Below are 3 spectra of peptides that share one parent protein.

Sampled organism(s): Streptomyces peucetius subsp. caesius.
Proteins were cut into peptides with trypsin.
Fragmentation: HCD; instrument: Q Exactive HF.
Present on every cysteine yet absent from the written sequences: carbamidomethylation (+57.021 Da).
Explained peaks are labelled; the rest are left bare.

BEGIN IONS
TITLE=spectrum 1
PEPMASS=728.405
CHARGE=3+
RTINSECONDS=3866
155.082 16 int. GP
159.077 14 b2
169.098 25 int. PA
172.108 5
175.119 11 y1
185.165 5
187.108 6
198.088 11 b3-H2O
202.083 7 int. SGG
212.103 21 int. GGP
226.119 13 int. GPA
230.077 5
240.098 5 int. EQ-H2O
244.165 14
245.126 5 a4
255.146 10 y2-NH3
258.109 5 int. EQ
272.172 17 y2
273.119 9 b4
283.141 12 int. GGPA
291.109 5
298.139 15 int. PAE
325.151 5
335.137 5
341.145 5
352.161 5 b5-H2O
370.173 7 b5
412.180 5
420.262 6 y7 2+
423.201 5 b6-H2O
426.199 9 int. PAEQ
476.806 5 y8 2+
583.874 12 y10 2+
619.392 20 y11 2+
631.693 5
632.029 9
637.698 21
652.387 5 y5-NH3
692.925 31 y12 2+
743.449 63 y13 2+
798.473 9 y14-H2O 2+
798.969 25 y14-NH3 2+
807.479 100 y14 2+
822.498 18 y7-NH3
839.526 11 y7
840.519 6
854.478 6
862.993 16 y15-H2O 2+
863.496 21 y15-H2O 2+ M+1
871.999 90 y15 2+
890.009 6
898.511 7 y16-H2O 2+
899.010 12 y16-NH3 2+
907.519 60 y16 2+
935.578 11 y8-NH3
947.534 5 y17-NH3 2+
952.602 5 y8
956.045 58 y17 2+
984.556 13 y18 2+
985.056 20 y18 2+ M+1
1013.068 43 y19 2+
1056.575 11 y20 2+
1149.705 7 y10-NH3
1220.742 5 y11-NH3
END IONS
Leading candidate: ASGGPAEQTFATLIGLQLRPR
Probability correct: 99%

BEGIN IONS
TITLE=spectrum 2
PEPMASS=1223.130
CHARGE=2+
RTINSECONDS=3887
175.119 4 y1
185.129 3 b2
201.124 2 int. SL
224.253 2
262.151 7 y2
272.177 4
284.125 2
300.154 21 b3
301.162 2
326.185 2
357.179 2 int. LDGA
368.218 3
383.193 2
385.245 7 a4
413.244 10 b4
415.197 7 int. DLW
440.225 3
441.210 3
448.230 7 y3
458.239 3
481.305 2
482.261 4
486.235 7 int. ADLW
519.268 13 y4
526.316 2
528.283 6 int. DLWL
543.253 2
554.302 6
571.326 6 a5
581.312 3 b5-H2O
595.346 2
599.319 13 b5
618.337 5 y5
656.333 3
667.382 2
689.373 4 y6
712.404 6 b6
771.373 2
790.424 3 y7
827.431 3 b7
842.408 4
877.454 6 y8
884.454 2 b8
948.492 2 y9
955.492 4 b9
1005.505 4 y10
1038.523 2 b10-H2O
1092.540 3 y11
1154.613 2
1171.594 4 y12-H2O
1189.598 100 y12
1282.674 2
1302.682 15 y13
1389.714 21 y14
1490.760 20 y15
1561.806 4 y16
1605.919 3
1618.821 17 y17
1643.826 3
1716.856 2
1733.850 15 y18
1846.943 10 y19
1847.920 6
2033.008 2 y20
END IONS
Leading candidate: LADLWLDGATSLPSGASTAVAWSR
Probability correct: 99%

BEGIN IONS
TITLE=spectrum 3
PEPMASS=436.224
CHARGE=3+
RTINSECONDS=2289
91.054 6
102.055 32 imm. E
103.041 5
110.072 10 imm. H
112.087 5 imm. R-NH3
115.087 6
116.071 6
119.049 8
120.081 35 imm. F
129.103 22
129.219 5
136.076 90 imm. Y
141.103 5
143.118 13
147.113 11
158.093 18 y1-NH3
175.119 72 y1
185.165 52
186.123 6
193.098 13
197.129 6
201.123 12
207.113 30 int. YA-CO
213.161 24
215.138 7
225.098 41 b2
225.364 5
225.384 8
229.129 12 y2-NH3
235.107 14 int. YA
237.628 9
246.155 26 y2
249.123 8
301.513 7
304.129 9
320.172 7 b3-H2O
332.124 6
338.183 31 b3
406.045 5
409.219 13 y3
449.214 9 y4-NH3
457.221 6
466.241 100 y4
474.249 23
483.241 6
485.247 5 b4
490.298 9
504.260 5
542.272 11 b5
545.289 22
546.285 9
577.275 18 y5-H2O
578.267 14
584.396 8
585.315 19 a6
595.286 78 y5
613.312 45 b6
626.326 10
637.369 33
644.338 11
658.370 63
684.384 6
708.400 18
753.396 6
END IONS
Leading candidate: SHLFGAVEGYAR
Probability correct: 99%

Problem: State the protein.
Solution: Zinc-dependent metalloprotease (OGH68_24310, A0ABY6IC29).

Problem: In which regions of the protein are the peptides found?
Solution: LADLWLDGATSLPSGASTAVAWSR (121-144), SHLFGAVEGYAR (272-283), ASGGPAEQTFATLIGLQLRPR (369-389).

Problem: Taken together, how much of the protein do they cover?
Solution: 12% coverage, from 57 of 484 residues.